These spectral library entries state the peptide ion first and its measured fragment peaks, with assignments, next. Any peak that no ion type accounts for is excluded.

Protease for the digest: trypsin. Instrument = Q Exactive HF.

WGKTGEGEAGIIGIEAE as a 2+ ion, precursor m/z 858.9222
130.0497	42	y1-H2O
148.0605	100	y1
159.0907	67	imm(W)
201.0871	39	y2-H2O
219.0985	56	y2
242.1495	18	AGI internal
300.1566	44	GIE internal
371.1927	33	EAGI internal
372.2010	22	b3
659.3104	17	b6
716.3300	18	b7
973.4325	35	b10
1058.5320	19	y11
1086.5131	40	b11
1256.6345	26	b13
Probability: 0.99

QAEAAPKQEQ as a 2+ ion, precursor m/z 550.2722
129.0653	6	y1-H2O
130.0498	39	y1-NH3
147.0760	36	y1
172.1085	29	a2
182.0927	42	b2-H2O
183.0770	41	b2-NH3
200.1030	18	b2
201.0872	33	AE internal
226.1554	100	PK internal
258.1078	37	y2-H2O
297.1920	15	APK internal
311.1351	26	b3-H2O
312.1186	72	b3-NH3
329.1446	12	b3
354.2152	43	PKQ internal
382.1723	34	b4-H2O
383.1587	29	b4-NH3
386.1679	24	y3-H2O
404.1782	12	y3
453.2100	46	b5-H2O
483.2564	23	PKQE internal
532.2695	15	y4
611.3143	8	y5-H2O
612.3012	16	y5-NH3
629.3244	88	y5
678.3589	10	b7-H2O
700.3615	13	y6
Probability: 0.99

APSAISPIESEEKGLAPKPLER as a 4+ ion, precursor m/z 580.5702
141.1023	38	a2
169.0975	26	b2
175.1191	43	y1
238.1182	28	b3-H2O
256.1291	29	b3
272.1611	11	SAI internal
327.1673	21	b4
340.1859	15	PIE internal
417.2455	11	y3
427.2176	13	SPIE internal
456.2484	15	PSAIS internal
509.2710	12	b6-H2O
514.2987	100	y4
727.4066	11	y13++
739.4454	75	y6
791.9275	10	y14++
810.4868	37	y7
896.9858	10	y16++
923.5627	11	y8
940.5069	10	y17++
980.5898	40	y9
1108.6764	13	y10
Probability: 0.99

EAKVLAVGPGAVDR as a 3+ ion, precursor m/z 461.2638
158.0934	11	y1-NH3
175.1188	64	y1
212.1024	8	GPG internal
226.1192	18	PGA internal
273.1196	13	y2-NH3
307.6655	12	y6++
389.2161	18	y3
410.2413	15	b4-H2O
428.2536	12	b4
517.2737	100	y5
612.3688	10	b6
614.3286	15	y6
671.3474	26	y7
Probability: 0.99